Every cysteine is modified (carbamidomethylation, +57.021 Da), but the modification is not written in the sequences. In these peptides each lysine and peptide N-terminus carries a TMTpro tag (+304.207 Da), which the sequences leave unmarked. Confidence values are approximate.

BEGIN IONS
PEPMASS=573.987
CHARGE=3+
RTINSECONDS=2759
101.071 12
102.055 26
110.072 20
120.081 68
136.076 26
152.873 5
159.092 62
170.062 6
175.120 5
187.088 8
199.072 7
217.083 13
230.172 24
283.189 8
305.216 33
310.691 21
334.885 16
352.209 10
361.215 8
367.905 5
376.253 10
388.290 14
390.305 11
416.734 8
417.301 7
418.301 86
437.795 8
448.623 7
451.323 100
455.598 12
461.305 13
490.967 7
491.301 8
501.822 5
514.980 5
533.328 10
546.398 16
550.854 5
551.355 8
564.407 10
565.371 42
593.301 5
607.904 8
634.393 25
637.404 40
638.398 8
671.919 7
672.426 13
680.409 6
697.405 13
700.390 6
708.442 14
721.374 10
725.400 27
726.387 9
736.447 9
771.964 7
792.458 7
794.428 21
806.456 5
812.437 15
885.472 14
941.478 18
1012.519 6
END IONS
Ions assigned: 451.323 = y1 +K, 637.404 = y2 +W, 708.442 = y3 +A, 418.301 = b1 +I, 565.371 = b2 +F, 725.400 = b3 +C, 812.437 = b4 +S, 941.478 = b5 +E, 1012.519 = b6 +A, 310.691 = y2-NH3^2+, 794.428 = b4-H2O, 390.305 = a1, 697.405 = a3, 199.072 = internal SE-H2O, 217.083 = internal SE, 102.055 = immonium E, 120.081 = immonium F, 159.092 = immonium W, 305.216 = cleaved tag
First choice: IFCSEAAWK
Certainty: high
Also possible: none
PTMs: only the fixed ones
Share of listed intensity explained: 58%
Backbone bonds with an ion: 8 of 8
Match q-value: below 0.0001
From protein: Very long-chain specific acyl-CoA dehydrogenase, mitochondrial (Acadvl, P50544)
Measured neutral mass: 1718.939 Da

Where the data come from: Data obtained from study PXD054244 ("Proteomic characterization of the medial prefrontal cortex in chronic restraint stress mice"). The analysed material came from Mus musculus. Experimental condition: material: medial prefrontal cortex. Proteolysis was carried out with trypsin. Mass spectrometer used: Orbitrap Fusion Lumos.